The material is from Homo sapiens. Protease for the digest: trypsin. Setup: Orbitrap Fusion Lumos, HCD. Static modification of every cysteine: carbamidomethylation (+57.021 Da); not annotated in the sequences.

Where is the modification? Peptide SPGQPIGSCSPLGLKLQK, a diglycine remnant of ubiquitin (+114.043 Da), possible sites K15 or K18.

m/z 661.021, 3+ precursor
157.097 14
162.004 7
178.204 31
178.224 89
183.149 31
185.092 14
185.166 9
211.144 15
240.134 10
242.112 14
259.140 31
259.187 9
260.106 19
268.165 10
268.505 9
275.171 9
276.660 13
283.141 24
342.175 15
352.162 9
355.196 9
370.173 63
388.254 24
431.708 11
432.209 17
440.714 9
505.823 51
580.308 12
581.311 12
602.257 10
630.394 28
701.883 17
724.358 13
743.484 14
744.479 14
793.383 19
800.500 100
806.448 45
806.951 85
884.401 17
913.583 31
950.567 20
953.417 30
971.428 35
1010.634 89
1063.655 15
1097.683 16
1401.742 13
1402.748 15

y2+ at 275.171 and y3+ at 388.254: consistent with K15, not with K18. K15 is the site: SPGQPIGSCSPLGLK[+114.0429]LQK.

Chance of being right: 99%
Explained peaks:
a2+: 157.097
internal-PI-CO: 183.149
b2+: 185.092
internal-PI: 211.144
b3+: 242.112
internal-PIG: 268.165
y2+: 275.171
internal-PGQ: 283.141
a4+: 342.175
b4-H2O+: 352.162
internal-PIGS: 355.196
b4+: 370.173
y3+: 388.254
y8++: 505.823
b6+: 580.308
internal-PIGSCS: 602.257
y4+: 630.394
b8+: 724.358
y5+: 743.484
y6+: 800.500
y14++: 806.448
y14++ isotope: 806.951
b9+: 884.401
y7+: 913.583
b10-H2O+: 953.417
b10+: 971.428
y8+: 1010.634
y9+: 1097.683
y12+: 1401.742
y12+ isotope: 1402.748